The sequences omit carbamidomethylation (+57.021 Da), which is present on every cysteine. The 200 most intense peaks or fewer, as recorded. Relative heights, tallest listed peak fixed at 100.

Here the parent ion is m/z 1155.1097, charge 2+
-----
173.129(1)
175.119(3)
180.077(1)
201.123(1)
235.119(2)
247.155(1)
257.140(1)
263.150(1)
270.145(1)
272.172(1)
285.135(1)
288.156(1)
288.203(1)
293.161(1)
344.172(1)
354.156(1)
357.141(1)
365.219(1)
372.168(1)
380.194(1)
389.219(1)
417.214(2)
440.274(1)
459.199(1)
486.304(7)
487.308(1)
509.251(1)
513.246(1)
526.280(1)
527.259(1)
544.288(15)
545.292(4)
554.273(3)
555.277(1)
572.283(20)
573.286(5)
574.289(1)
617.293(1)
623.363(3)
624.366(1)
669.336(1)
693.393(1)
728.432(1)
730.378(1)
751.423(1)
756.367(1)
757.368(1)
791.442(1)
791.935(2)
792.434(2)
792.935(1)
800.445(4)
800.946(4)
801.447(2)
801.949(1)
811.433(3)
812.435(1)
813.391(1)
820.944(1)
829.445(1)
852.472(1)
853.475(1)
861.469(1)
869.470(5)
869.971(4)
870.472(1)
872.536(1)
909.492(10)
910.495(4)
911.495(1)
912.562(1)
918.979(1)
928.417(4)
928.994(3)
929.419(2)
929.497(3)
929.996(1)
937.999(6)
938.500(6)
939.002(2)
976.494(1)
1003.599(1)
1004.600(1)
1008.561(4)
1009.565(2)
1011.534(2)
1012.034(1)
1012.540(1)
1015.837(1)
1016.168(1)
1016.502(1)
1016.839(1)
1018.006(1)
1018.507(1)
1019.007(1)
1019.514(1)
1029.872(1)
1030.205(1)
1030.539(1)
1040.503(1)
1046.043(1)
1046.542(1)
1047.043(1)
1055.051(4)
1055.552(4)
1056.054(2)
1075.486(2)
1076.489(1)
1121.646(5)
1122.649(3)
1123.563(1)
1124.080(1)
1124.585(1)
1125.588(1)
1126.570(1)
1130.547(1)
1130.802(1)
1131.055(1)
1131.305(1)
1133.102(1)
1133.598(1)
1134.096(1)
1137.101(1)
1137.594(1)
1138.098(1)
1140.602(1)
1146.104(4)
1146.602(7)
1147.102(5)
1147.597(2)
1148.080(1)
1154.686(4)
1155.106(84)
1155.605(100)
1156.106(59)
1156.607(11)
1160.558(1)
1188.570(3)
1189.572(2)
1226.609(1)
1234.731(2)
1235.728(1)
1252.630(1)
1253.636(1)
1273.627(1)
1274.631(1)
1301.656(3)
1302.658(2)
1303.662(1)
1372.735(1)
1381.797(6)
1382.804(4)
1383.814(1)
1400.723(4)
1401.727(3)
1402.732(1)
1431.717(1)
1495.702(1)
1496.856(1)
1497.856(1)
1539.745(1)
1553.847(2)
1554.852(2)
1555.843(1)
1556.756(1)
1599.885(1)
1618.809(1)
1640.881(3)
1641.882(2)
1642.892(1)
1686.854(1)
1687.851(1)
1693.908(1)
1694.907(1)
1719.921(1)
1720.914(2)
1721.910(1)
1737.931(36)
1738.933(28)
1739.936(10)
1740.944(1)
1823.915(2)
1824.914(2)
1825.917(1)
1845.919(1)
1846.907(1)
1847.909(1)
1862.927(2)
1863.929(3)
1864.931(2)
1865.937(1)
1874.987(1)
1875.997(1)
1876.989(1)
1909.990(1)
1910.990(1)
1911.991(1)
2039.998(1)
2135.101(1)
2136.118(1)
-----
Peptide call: SISFHPSGDFILVGTQHPTLR [0.99]
Mods: none
Calculated monoisotopic mass: 2308.1964 Da
Precursor error: +3.6 ppm
Intensity explained: 87%
Backbone bonds with an ion: 18 of 20
Source protein: Cleavage stimulation factor subunit 1 (CSTF1, Q05048)
Position in protein: 222-242
Measured neutral mass: 2308.205 Da
Matched peaks: a2 = 173.129, y1 = 175.119, b2 = 201.123, internal HP = 235.119, internal FH-CO = 257.140, b3-H2O = 270.145, internal FH = 285.135, b3 = 288.156, y2 = 288.203, internal SFH-H2O = 354.156, internal PSGD = 357.141, internal SFH = 372.168, b4-H2O = 417.214, y4 = 486.304, y4 13C = 487.308, a5 = 544.288, a5 13C = 545.292, b5-H2O = 554.273, b5-H2O 13C = 555.277, b5 = 572.283, b5 13C = 573.286, b5 13C2 = 574.289, internal PSGDFI = 617.293, y5 = 623.363, y5 13C = 624.366, b6 = 669.336, y6 = 751.423, b7 = 756.367, b7 13C = 757.368, b8 = 813.391, y15^2 = 820.944, y7 = 852.472, y7 13C = 853.475, y16^2 = 869.470, y16^2 13C = 869.971, y16^2 13C2 = 870.472, y8 = 909.492, y8 13C = 910.495, y8 13C2 = 911.495, b9 = 928.417, y17-H2O^2 = 928.994, b9 13C = 929.419, y17-H2O^2 13C = 929.497, y17-H2O^2 13C2 = 929.996, y17^2 = 937.999, y17^2 13C = 938.500, y17^2 13C2 = 939.002, y9 = 1008.561, y9 13C = 1009.565, y18^2 = 1011.534, y18^2 13C = 1012.034, y18^2 13C2 = 1012.540, y19-H2O^2 = 1046.043, y19-H2O^2 13C = 1046.542, y19-H2O^2 13C2 = 1047.043, y19^2 = 1055.051, y19^2 13C = 1055.552, y19^2 13C2 = 1056.054, b10 = 1075.486, b10 13C = 1076.489, y10 = 1121.646, y10 13C = 1122.649, prec-H2O^2 = 1146.104, prec-NH3^2 = 1146.602, prec-NH3^2 13C = 1147.102, prec-NH3^2 13C2 = 1147.597, prec^2 = 1155.106, prec^2 13C = 1155.605, prec^2 13C2 = 1156.106, prec^2 13C3 = 1156.607, b11 = 1188.570, b11 13C = 1189.572, y11 = 1234.731, y11 13C = 1235.728, b12 = 1301.656, b12 13C = 1302.658, b12 13C2 = 1303.662, a13 = 1372.735, y12 = 1381.797, y12 13C = 1382.804, y12 13C2 = 1383.814, b13 = 1400.723, b13 13C = 1401.727, b13 13C2 = 1402.732, y14 = 1553.847, y14 13C = 1554.852, y14 13C2 = 1555.843, y15 = 1640.881, y15 13C = 1641.882, y15 13C2 = 1642.892, b16 = 1686.854, b16 13C = 1687.851, y16-H2O = 1719.921, y16-NH3 = 1720.914, y16-NH3 13C = 1721.910, y16 = 1737.931, y16 13C = 1738.933, y16 13C2 = 1739.936, y16 13C3 = 1740.944, b17 = 1823.915, b17 13C = 1824.914, b17 13C2 = 1825.917, y17 = 1874.987, y17 13C = 1875.997, y17 13C2 = 1876.989, b20 = 2135.101, b20 13C = 2136.118

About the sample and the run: Sample from Homo sapiens. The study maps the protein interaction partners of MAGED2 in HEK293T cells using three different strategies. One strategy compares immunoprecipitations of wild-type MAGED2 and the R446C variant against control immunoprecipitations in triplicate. enzyme=trypsin. The experiment used HCD for fragmentation.